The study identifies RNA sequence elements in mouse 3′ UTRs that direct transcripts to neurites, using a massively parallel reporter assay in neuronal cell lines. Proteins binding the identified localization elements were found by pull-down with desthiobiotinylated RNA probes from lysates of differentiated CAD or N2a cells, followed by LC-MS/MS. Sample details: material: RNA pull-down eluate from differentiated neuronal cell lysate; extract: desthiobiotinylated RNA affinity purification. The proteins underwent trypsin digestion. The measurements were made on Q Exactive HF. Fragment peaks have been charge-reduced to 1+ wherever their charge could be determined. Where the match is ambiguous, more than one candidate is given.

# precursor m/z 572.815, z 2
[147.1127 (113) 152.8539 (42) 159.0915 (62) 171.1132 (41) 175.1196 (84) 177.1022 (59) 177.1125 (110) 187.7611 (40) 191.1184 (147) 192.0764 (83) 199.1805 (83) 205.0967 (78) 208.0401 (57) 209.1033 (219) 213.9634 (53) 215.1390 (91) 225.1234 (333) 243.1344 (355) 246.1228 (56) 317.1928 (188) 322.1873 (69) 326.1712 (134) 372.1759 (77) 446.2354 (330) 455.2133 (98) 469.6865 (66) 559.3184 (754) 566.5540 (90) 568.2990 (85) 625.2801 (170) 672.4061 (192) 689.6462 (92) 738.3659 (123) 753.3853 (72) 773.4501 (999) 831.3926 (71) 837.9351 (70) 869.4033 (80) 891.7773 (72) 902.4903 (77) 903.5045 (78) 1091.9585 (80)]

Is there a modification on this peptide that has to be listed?
Yes, the peptide bears acetylation on the N-terminus.

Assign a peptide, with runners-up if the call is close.
* (+42.01)-SIETLLEAAR (prob. 99%)

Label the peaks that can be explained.
y7 = 773.45 | y5 = 559.32 | b2 = 243.13 | b2-H2O = 225.12 | y4 = 446.24 | y6 = 672.41 | y3 = 317.19 | b4-H2O = 455.21 | a2 = 215.14 | b5-H2O = 568.30 | y1 = 175.12 | y8 = 902.49 | b3 = 372.18

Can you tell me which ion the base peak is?
The peak at m/z 773.4501 comes from y7, that is, the last 7 residues (TLLEAAR), charge 1+.

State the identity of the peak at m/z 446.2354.
The identity of the m/z 446.2354 peak is y4: the last 4 residues (EAAR), charge 1+.

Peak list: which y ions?
y1, y3, y4, y5, y6, y7 and y8.

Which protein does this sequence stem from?
Max-binding protein MNT (Mnt, O08789), residues 2 to 11.